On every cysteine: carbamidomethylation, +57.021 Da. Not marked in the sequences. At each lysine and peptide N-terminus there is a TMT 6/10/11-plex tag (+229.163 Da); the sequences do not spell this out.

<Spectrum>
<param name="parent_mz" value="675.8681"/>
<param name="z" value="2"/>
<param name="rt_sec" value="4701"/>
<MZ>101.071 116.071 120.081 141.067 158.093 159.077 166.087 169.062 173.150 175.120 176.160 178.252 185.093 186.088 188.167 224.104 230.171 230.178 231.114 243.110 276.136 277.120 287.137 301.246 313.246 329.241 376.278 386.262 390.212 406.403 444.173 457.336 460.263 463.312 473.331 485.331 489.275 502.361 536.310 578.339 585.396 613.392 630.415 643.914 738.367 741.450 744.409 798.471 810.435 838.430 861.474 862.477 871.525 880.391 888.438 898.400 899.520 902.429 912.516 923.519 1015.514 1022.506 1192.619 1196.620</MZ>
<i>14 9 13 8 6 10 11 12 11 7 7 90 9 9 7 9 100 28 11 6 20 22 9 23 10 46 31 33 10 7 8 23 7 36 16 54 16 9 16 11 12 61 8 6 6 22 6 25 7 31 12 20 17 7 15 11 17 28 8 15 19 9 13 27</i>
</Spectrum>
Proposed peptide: VGVQQGTTGQF (99%)
PTMs: only the fixed ones
Molecular formula: C56[13C]4H96N15[15N]O19
Calculated monoisotopic mass: 1349.7142 Da
Error: +5.5 ppm
Explained intensity: 45%
Taxon: Desulfitobacterium hafniense
Precursor neutral mass: 1349.722 Da
Order not fixed by the main ion series: T8-Q10
Labelled peaks:
mz,ion
230.171,cleaved tag
613.392,b4
485.331,b3
329.241,b1
386.262,b2
798.471,b6
301.246,a1
457.336,a3
277.120,y2-NH3
741.450,b5
276.136,y2-H2O
899.520,b7
871.525,a7
101.071,immonium Q
120.081,immonium F
585.396,a4
166.087,y1
287.137,int. QGT
1022.506,y10

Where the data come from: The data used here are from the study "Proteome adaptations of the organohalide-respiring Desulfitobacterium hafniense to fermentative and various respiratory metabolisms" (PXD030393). The sample material stems from Desulfitobacterium hafniense DCB-2. Conditions of this sample: strain: DCB-2; material: cells; extract: OFF-Gel peptide fraction; fraction: 06. The digesting enzyme was trypsin. MS/MS on Orbitrap Fusion Lumos, fragmentation by HCD.